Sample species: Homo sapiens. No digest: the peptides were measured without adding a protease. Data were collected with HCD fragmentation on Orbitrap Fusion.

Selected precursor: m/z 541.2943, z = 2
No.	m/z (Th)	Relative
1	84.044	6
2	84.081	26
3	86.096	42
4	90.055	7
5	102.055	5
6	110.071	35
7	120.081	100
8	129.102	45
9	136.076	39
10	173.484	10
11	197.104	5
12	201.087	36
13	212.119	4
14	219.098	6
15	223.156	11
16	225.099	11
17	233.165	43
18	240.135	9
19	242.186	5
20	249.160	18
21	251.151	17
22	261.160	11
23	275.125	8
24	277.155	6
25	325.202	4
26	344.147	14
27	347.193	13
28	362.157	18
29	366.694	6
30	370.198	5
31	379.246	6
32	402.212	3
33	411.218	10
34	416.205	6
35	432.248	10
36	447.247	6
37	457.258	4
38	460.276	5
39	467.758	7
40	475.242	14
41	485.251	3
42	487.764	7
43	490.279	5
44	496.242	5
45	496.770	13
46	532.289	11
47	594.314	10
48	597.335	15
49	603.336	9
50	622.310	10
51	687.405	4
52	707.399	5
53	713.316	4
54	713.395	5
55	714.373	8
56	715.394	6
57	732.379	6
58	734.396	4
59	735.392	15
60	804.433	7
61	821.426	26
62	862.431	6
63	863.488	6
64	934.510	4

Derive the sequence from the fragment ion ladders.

The 2+ precursor at m/z 541.2943 corresponds to a neutral mass of 1080.574 Da.

y series | from C-terminus | start H2O + H+ (19.018):
y1 90.055: +71.037 = A
y2 219.098: +129.043 = E
y3 347.193: +128.095 = K
y4 460.276: +113.083 = L/I
y5 597.335: +137.059 = H
y6 734.396: +137.061 = H
y7 821.426: +87.030 = S
y8 934.510: +113.084 = L/I
Remaining mass between the last y ion and MH+: 147.07 = F

b ions, from the N-terminus, starting at a proton (1.007):
b2 261.160: +260.153 = a gap (could be F + L/I, in either order)
b4 485.251: +224.091 = a gap (could be H + S, in either order)
b5 622.310: +137.059 = H
b6 735.392: +113.082 = L/I
b7 863.488: +128.096 = K
Subtracting water and the last b ion from MH+: 200.08 = a gap (could be A + E, in either order)

matched_peptide = FLSHHLKEA; calculated_mass = 1080.572 Da. Note that the steps do not separate L from I.

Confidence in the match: 99%
Ions assigned:
* 120.081 = imm F
* 233.165 = a(2)
* 86.096 = imm L/I
* 201.087 = y(2)-H2O
* 110.071 = imm H
* 821.426 = y(7)
* 84.081 = imm K-NH3
* 362.157 = int. SHH
* 251.151 = int. HL
* 597.335 = y(5)
* 735.392 = b(6)
* 344.147 = int. SHH-H2O
* 475.242 = int. LSHH
* 496.770 = b(8)++
* 347.193 = y(3)
* 225.099 = int. SH
* 532.289 = precursor-H2O++
* 223.156 = int. HL-CO
* 261.160 = b(2)
* 411.218 = y(7)++
* 622.310 = b(5)
* 594.314 = a(5)
* 432.248 = b(7)++
* 275.125 = int. HH
* 487.764 = b(8)-H2O++
* 90.055 = y(1)
* 467.758 = y(8)++
* 84.044 = imm E-H2O
* 379.246 = int. HLK
* 219.098 = y(2)
* 863.488 = b(7)
* 460.276 = y(4)
* 242.186 = int. LK
* 197.104 = int. SH-CO
* 707.399 = a(6)
* 102.055 = imm E
* 934.510 = y(8)
* 734.396 = y(6)
* 457.258 = a(4)
* 485.251 = b(4)
* 402.212 = y(7)-H2O++